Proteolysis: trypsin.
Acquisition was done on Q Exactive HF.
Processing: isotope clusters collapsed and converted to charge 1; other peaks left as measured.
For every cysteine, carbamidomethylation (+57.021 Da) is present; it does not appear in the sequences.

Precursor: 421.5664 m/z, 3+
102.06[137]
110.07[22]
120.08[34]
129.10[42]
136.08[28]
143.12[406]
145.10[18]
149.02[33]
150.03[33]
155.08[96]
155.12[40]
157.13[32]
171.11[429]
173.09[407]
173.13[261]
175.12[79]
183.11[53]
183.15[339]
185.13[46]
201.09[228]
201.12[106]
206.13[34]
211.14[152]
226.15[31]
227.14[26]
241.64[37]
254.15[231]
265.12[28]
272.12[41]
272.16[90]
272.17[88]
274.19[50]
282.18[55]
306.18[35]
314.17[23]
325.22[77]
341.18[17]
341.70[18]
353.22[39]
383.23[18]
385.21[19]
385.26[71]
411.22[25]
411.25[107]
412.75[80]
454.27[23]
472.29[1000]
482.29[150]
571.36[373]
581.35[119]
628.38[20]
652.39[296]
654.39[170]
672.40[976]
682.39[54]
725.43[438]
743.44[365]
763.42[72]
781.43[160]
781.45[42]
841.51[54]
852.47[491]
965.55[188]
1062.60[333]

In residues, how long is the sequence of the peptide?
12 residues in total.

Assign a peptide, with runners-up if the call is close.
AEPLAEAVAHVR (prob. 99%)

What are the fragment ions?
175.12 y1 +R, 274.19 y2 +V, 411.25 y3 +H, 206.13 y3^2, 482.29 y4 +A, 241.64 y4^2, 581.35 y5 +V, 652.39 y6 +A, 781.43 y7 +E, 852.47 y8 +A, 965.55 y9 +L, 1062.60 y10 +P, 201.09 b2 +AE, 411.22 b4 +PL, 763.42 y7-H2O, 173.09 a2, 383.23 a4, 272.12 int AEA, 282.18 int PLA, 314.17 int LAE, 385.21 int LAEA, 102.06 E immonium, 110.07 H immonium

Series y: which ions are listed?
y1, y2, y3, y4, y5, y6, y7, y8, y9 and y10.